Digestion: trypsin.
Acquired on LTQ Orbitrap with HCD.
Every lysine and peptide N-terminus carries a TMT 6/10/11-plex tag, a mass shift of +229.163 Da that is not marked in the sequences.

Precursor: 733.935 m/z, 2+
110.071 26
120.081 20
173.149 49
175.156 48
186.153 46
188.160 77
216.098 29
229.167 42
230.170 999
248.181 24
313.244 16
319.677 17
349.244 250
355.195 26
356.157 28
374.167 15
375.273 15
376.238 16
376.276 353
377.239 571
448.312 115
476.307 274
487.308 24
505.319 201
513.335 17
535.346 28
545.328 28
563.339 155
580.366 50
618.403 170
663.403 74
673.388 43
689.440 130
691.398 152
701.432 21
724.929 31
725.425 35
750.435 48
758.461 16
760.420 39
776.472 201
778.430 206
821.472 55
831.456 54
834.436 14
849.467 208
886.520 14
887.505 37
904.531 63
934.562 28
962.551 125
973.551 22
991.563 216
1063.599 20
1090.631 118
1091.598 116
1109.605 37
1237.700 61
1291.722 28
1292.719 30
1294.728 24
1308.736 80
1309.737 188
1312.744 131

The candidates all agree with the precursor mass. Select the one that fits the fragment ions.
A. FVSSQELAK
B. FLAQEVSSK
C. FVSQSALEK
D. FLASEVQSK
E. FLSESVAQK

Result: C, FVSQSALEK. Matched b and y ions per candidate: 10 for A, 4 for B, 16 for C, 4 for D and 4 for E.

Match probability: 99%
Identified fragments: {"120.08": "imm. F", "216.10": "int SQ", "230.17": "tag ion", "349.24": "a1", "374.17": "int SQSA", "376.28": "y1", "377.24": "b1", "448.31": "a2", "476.31": "b2", "487.31": "y2-18", "505.32": "y2", "535.35": "a3", "545.33": "b3-18", "563.34": "b3", "618.40": "y3", "663.40": "a4", "673.39": "b4-18", "689.44": "y4", "691.40": "b4", "724.93": "parent-18^2", "725.43": "parent-17^2", "750.44": "a5", "758.46": "y5-18", "760.42": "b5-18", "776.47": "y5", "778.43": "b5", "821.47": "a6", "831.46": "b6-18", "849.47": "b6", "886.52": "y6-18", "887.51": "y6-17", "904.53": "y6", "934.56": "a7", "962.55": "b7", "973.55": "y7-18", "991.56": "y7", "1063.60": "a8", "1090.63": "y8", "1091.60": "b8"}